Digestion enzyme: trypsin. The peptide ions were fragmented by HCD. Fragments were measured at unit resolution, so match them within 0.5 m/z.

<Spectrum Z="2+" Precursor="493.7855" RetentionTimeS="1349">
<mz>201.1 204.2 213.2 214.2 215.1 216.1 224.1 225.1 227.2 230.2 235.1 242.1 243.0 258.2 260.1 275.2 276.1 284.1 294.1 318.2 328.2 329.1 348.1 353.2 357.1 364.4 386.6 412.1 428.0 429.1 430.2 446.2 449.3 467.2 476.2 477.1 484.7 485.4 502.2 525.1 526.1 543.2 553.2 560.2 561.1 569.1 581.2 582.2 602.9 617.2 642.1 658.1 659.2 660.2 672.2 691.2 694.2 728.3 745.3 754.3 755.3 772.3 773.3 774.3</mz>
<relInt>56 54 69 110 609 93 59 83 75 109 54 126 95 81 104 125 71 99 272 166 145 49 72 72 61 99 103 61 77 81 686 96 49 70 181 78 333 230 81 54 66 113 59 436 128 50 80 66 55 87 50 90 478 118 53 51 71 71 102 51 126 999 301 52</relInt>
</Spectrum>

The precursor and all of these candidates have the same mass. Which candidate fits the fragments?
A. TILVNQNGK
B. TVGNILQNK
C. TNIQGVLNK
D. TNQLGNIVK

Chosen: A (TILVNQNGK). Matched b and y ions: 10 for A, 4 for B, 4 for C and 2 for D.

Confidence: 0.99
Fragment matches: y(2) (204.2), y(3) (318.2), y(4) (446.2), y(5) (560.2), y(6) (659.2), y(7) (772.3), b(2) (215.1), b(3) (328.2), y(5)-NH3 (543.2), y(7)-NH3 or a(7) (755.3), prec-H2O^2+ (484.7), y(5) isotope (561.1), y(6) isotope (660.2), y(7) isotope (773.3)